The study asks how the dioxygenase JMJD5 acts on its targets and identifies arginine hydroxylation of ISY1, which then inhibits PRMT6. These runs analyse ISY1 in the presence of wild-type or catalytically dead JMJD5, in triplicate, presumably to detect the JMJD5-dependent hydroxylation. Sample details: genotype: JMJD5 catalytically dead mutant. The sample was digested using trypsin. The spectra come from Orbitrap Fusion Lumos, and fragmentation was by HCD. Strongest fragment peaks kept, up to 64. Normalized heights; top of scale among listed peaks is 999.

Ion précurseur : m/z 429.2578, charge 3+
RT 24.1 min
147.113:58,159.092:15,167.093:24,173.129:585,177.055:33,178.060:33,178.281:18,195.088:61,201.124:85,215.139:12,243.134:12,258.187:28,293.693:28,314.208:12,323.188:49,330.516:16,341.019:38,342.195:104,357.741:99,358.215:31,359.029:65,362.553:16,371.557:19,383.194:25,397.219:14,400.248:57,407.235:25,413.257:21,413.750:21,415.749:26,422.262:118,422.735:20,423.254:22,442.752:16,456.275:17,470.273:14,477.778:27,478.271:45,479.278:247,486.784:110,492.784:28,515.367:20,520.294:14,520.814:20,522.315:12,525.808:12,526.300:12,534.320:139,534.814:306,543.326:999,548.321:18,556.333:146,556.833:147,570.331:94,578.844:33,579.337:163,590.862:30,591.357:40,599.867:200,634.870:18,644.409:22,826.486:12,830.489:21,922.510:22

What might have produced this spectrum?
SLLEERRIAAK (confidence 0.99)

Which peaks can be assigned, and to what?
147.11 y1, 357.74 y6^2+, 422.26 y7^2+, 486.78 y8^2+, 543.33 y9^2+, 362.55 y9^3+, 599.87 y10^2+, 400.25 y10^3+, 201.12 b2, 314.21 b3, 442.75 b7^2+, 534.81 b9^2+, 570.33 b10^2+, 826.49 y7-NH3, 413.26 y7-H2O^2+, 413.75 y7-NH3^2+, 477.78 y8-H2O^2+, 478.27 y8-NH3^2+, 534.32 y9-H2O^2+, 590.86 y10-H2O^2+, 591.36 y10-NH3^2+, 525.81 b9-H2O^2+, 526.30 b9-NH3^2+, 173.13 a2, 423.25 prec-H2O^3+, 215.14 LE-CO internal, 243.13 LE internal